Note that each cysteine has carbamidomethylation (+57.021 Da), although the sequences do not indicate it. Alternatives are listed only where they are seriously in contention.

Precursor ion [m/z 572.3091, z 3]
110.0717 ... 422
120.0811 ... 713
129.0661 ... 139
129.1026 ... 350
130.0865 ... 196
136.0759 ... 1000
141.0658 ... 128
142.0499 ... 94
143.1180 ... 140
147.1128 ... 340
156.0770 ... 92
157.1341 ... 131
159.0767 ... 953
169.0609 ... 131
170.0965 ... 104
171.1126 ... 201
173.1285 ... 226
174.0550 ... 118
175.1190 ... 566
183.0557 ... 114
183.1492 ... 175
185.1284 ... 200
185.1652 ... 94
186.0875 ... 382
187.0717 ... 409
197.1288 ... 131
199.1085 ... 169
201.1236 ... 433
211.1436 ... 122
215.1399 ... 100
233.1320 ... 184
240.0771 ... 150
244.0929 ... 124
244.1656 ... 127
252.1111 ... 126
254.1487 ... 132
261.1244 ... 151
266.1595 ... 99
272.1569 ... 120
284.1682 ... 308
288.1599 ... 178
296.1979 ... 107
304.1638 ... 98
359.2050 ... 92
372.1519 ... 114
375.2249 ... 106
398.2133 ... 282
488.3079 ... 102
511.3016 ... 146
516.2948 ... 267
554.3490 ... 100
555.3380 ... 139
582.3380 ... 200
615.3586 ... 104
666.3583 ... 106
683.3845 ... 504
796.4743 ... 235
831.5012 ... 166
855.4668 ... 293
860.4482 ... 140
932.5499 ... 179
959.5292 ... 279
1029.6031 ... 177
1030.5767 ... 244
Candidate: N[+0.9840]AGQISLAYLTAINHK (confidence 90%)
Modifications: deamidation on N1
Molecular formula: C76H123N21O24
Precursor mass error: +0.3 ppm
Residues the ladder does not order: N1-A2, I5-L7
Fragment assignments:
ion	m/z
immonium Y	136.0759
a2	159.0767
y6	683.3845
int. IS	201.1236
immonium H	110.0717
b2	187.0717
int. GQ	186.0875
y1-H2O	129.1026
y1	147.1128
y2	284.1682
y3	398.2133
y8	959.5292
y9	1030.5767
y7	796.4743
int. IS-CO	173.1285
y5	582.3380
int. LA	185.1284
y1-NH3	130.0865
y4	511.3016
int. AG	129.0661
int. LT-H2O	197.1288
b2-H2O	169.0609
int. LA-CO	157.1341
int. NH	252.1111
b3	244.0929
b4	372.1519
y6-NH3	666.3583
int. LT	215.1399
y2-H2O	266.1595

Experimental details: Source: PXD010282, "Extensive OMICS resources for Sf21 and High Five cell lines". The study's record names Spodoptera frugiperda and Trichoplusia ni. Recorded for this sample: strain: Sf21; material: cells; extract: tryptic peptides, high pH reversed-phase prefractionated; method: MaxQuant Andromeda peak list, HCD FTMS. Proteins were cut into peptides with trypsin. Fragment peaks have been charge-reduced to 1+ wherever their charge could be determined.